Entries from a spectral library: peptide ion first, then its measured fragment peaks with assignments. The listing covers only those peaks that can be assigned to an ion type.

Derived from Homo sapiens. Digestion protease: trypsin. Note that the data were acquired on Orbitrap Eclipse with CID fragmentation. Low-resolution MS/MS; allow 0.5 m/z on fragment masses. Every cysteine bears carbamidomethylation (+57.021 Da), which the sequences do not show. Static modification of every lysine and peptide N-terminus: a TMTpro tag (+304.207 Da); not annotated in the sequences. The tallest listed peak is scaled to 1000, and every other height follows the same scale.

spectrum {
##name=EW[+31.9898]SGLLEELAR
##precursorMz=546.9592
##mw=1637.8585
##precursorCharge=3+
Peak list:
Mz 246.15 Int 229 [y2]
Mz 359.17 Int 121 [y3]
Mz 365.70 Int 319 [y6++]
Mz 370.18 Int 277 [b3++]
Mz 422.38 Int 252 [y7++]
Mz 434.21 Int 310 [b1]
Mz 455.17 Int 373 [b5++]
Mz 488.28 Int 423 [y4]
Mz 494.45 Int 172 [y9++]
Mz 511.87 Int 786 [b6++]
Mz 594.52 Int 139 [y10-H2O++]
Mz 617.33 Int 1000 [y5]
Mz 618.30 Int 194 [y5 M+1]
Mz 640.85 Int 398 [b8++]
Mz 652.36 Int 122 [b2]
Mz 697.29 Int 420 [b9++]
Mz 730.40 Int 707 [y6]
Mz 731.32 Int 138 [y6 M+1]
Mz 732.80 Int 354 [b10++]
Mz 739.36 Int 145 [b3]
Mz 909.42 Int 509 [b5]
}
Assignment confidence: probable